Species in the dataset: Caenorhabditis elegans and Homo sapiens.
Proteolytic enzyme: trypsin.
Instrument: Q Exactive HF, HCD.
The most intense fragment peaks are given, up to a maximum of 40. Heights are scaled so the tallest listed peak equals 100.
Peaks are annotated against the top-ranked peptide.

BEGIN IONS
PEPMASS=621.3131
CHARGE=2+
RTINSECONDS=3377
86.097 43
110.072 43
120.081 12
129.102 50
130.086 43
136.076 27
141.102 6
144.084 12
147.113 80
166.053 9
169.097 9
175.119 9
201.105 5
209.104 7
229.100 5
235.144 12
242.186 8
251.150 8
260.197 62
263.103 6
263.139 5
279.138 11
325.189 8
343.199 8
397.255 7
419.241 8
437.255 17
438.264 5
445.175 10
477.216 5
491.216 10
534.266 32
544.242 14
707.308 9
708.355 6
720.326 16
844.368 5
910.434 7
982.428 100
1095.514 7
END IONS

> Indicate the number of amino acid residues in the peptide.
10 residues long.

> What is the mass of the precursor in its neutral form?
1240.612 Da, which is the difference m/z − 1.00728 multiplied by 2.

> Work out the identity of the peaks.
b8 = 982.428, y1 = 147.113, y2 = 260.197, y1-18 = 129.102, y1-17 = 130.086, immonium L/I = 86.097, b4 = 534.266, immonium Y = 136.076, b6 = 720.326, immonium F = 120.081, a2 = 235.144, y2-18 = 242.186, b3 = 419.241, b9 = 1095.514, y6 = 708.355, internal FD = 263.103, b2 = 263.139

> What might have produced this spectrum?
YVRN[Deamidated]GEFDIK
Confidence: 0.99
Could also be: n/a